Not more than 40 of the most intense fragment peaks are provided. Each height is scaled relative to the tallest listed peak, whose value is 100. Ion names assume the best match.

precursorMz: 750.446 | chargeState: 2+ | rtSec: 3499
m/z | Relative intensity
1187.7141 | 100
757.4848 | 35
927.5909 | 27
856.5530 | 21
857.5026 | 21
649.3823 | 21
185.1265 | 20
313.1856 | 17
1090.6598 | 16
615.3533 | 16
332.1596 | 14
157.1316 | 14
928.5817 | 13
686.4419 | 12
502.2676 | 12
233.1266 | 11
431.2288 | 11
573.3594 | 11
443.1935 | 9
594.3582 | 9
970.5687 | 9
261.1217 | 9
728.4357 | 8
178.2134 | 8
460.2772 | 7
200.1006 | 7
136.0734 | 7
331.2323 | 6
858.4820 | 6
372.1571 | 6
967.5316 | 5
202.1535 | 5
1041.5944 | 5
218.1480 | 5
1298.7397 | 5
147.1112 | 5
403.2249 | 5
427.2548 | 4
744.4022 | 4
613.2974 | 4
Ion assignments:
147.1112 → y(1)
218.1480 → y(2)
331.2323 → y(3)
460.2772 → y(4)
573.3594 → y(5)
686.4419 → y(6)
757.4848 → y(7)
856.5530 → y(8)
927.5909 → y(9)
1090.6598 → y(10)
1187.7141 → y(11)
594.3582 → y(11)^2
185.1265 → b(2)
313.1856 → b(3)
1298.7397 → y(12)-NH3
649.3823 → y(12)-H2O^2
157.1316 → a(2)
233.1266 → internal-PY-CO
261.1217 → internal-PY
332.1596 → internal-PYA
427.2548 → internal-ALLE
431.2288 → internal-PYAV
502.2676 → internal-PYAVA
615.3533 → internal-PYAVAL
136.0734 → Y immonium
Possible peptides:
1) IAQPYAVALLELAK (high)
Share of listed intensity explained: 78% | Bonds covered: 12 of 13 | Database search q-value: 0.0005 | From protein: ATP synthase subunit delta, chloroplastic (atpD, M9PRZ7) | Observed mass: 1498.877 Da

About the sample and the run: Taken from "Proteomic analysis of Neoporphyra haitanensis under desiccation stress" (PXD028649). The sample was taken from Pyropia haitanensis. Experimental condition: material: thalli; treatment: desiccation to 5% relative water content. Cleavage enzyme: trypsin. MS instrument: Orbitrap Fusion Lumos | fragmentation: HCD.